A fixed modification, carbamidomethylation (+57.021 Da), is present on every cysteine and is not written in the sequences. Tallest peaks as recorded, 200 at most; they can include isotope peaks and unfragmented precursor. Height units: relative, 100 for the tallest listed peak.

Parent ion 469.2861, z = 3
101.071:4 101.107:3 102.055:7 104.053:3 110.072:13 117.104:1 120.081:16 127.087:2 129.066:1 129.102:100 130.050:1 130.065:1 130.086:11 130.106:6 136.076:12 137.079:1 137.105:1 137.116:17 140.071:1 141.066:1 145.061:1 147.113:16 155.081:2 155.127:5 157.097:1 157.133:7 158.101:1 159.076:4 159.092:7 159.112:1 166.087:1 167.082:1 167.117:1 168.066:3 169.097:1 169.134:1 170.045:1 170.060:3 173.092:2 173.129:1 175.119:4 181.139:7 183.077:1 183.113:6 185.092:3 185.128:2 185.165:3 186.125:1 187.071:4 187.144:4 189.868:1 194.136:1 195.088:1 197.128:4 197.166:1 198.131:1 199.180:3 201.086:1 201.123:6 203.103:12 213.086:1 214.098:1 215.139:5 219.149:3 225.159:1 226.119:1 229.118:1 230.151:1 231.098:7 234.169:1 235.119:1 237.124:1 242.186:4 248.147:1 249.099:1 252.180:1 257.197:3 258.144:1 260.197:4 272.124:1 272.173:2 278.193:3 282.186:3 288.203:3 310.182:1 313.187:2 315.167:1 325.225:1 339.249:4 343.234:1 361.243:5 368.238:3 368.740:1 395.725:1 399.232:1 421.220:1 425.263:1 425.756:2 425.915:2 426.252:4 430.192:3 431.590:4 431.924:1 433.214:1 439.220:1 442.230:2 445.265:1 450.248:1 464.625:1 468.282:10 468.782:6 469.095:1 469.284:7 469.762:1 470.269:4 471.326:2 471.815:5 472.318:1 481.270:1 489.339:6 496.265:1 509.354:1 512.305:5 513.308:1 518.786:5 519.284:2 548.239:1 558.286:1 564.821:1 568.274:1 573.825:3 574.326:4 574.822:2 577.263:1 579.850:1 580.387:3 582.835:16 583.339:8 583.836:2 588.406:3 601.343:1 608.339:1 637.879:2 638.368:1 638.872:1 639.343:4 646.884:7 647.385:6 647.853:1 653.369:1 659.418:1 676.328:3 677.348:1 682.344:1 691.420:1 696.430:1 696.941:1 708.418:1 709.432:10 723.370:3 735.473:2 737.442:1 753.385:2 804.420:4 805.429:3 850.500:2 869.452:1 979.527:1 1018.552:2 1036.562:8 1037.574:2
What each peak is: 147.113 is y1; 260.197 is y2; 361.243 is y3; 489.339 is y4; 588.406 is y5; 735.473 is y6; 368.238 is y6 2+; 850.500 is y7; 425.756 is y7 2+; 979.527 is y8; 1036.562 is y9; 518.786 is y9 2+; 582.835 is y10 2+; 646.884 is y11 2+; 431.590 is y11 3+; 242.186 is b2; 573.825 is b10 2+; 129.102 is y1-H2O; 130.086 is y1-NH3; 343.234 is y3-H2O; 471.326 is y4-H2O; 481.270 is y8-H2O 2+; 1018.552 is y9-H2O; 574.326 is y10-NH3 2+; 637.879 is y11-H2O 2+; 638.368 is y11-NH3 2+; 225.159 is b2-NH3; 653.369 is b6-H2O; 450.248 is b8-H2O 2+; 564.821 is b10-H2O 2+; 469.284 is prec 3+; 315.167 is KGE internal; 430.192 is KGED internal; 101.107 is imm K; 102.055 is imm E; 120.081 is imm F; 368.740 is y6 2+ isotope; 431.924 is y11 3+ isotope; 519.284 is y9 2+ isotope; 583.339 is y10 2+ isotope; 583.836 is y10 2+ 2nd isotope; 638.872 is y11-NH3 2+ isotope; 647.385 is y11 2+ isotope; 1037.574 is y9 isotope
Proposed sequence: IKKGEDFVKTLK
Confidence: firm, 99%
Monoisotopic mass: 1404.8341 Da | Organism: Homo sapiens | Residues whose order the peaks leave open: none

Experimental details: Material from Homo sapiens was analysed. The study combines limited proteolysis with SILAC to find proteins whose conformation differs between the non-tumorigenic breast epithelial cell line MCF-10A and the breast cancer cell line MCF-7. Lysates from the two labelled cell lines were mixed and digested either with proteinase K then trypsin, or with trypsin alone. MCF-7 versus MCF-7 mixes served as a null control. SILAC-labelled cell lysates mixed, limited proteolysis with proteinase K followed by trypsin (double digestion) or trypsin only (single digestion); bottom-up LC-MS/MS on a Q Exactive, three technical injections per biological replicate. Conditions of this sample: strain: MCF-7; material: cell lysate; method: SILAC, Q Exactive; silac pair: MCF-7 vs MCF-7 control. Fragmentation mode: HCD.